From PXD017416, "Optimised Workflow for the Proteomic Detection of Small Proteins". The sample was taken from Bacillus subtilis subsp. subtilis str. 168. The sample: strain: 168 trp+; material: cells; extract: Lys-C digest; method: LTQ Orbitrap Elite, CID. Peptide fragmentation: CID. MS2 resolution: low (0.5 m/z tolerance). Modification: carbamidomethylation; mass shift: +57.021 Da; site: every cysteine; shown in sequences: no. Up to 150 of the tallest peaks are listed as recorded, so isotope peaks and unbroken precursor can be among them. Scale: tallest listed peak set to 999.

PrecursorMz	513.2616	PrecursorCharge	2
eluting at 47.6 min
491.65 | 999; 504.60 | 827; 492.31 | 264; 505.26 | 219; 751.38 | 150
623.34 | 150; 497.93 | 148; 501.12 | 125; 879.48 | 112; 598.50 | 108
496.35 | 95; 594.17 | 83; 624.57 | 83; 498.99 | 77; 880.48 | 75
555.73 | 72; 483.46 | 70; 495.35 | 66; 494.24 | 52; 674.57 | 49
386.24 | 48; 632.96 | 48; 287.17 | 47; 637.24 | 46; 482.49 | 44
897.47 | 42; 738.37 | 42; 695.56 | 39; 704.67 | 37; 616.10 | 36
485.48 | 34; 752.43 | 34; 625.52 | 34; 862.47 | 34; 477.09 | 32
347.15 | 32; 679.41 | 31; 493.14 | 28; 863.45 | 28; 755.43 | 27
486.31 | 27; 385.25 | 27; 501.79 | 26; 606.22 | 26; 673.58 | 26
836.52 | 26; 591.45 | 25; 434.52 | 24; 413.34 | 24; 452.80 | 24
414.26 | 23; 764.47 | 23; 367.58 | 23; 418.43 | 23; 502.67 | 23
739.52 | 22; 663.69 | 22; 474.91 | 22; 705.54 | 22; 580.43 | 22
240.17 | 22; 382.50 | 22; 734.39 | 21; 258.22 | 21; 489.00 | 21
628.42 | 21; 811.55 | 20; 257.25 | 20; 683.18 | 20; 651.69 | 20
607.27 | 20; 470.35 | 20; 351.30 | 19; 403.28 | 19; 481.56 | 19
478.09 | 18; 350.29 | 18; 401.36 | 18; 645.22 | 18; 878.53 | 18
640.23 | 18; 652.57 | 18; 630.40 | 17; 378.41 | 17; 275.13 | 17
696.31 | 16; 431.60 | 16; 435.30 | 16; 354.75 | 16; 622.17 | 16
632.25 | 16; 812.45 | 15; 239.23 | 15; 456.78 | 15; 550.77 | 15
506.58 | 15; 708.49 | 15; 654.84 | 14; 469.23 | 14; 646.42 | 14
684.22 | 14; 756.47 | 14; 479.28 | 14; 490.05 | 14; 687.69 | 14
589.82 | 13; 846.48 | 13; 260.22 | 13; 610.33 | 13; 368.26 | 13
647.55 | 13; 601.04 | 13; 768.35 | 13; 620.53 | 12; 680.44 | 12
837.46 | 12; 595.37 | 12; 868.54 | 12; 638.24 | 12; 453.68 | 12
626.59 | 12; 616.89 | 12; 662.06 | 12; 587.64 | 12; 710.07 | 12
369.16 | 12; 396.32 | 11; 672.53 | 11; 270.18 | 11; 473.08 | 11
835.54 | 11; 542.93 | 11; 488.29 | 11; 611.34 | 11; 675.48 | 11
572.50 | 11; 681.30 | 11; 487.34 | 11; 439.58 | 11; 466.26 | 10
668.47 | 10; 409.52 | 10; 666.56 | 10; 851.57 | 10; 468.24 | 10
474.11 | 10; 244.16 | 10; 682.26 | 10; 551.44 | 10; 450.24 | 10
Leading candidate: [Carbamyl]-FRFEQQK
Assignment confidence: 0.80
Alternative assignments: none
Precursor neutral mass: 1024.509 Da
What each peak is: y5 = 679.41 | b2 = 347.15 | b3 = 494.24 | b4 = 623.34 | b5 = 751.38 | b6 = 879.48 | y3-H2O = 385.25 | y3-NH3 = 386.24 | b5-NH3 = 734.39 | b6-NH3 = 862.47 | prec-H2O 2+ = 504.60 | y5 isotope = 680.44 | b5 isotope = 752.43 | b6 isotope = 880.48